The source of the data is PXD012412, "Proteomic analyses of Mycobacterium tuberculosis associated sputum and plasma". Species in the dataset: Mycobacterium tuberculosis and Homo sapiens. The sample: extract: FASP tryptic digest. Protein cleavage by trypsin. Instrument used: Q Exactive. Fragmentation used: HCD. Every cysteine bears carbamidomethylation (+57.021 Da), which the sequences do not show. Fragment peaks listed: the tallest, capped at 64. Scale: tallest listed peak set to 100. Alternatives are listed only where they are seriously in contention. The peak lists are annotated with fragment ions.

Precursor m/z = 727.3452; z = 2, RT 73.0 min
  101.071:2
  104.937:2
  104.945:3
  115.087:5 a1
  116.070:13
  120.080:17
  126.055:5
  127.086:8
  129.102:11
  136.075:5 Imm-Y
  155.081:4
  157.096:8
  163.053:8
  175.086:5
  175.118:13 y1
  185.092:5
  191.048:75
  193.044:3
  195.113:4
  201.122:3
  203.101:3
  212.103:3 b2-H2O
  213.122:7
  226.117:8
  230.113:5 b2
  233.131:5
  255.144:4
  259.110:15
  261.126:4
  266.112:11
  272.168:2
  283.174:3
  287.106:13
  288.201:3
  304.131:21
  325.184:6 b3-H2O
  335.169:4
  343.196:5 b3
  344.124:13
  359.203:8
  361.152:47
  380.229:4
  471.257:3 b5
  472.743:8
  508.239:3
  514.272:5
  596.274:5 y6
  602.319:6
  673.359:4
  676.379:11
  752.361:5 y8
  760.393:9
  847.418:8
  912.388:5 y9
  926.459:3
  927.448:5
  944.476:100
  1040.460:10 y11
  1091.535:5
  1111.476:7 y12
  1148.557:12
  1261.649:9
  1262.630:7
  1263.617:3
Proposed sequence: [+43.0058]-VSLAGACGVGGYGSR (0.40)